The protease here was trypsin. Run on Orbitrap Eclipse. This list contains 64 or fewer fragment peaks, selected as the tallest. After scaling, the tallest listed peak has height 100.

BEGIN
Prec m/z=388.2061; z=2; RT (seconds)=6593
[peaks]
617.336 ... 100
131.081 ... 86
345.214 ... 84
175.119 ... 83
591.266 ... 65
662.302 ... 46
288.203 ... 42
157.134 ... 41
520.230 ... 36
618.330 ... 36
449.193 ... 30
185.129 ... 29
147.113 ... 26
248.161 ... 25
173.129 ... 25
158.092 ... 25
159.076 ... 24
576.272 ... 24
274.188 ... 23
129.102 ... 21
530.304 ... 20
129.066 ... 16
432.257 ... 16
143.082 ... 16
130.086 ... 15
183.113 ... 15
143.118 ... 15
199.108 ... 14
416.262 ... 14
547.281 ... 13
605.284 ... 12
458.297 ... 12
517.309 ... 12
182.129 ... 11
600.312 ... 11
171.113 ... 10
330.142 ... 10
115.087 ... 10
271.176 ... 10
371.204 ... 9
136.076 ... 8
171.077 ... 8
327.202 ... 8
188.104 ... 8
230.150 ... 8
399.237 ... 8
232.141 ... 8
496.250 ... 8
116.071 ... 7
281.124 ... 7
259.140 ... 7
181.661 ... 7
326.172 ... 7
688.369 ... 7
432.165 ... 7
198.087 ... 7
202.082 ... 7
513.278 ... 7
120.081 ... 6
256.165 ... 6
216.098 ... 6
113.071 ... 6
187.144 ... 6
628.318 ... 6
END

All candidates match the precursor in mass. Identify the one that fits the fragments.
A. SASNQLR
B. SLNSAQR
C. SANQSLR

Candidate A.

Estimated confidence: 0.99
What each peak is: 131.081 = a2 | 158.092 = y1-NH3 | 159.076 = b2 | 175.119 = y1 | 271.176 = y2-NH3 | 288.203 = y2 | 330.142 = int. SNQ | 399.237 = y3-NH3 | 416.262 = y3 | 513.278 = y4-NH3 | 530.304 = y4 | 600.312 = y5-NH3 | 617.336 = y5 | 688.369 = y6
Another precursor seems to contribute: LAAAGC[Carbamidomethyl]GR/2 at m/z 388.20, with 185.129 = b2 | 232.141 = y2 | 256.165 = b3 | 327.202 = b4 | 449.193 = y4 | 520.230 = y5 | 591.266 = y6 | 662.302 = y7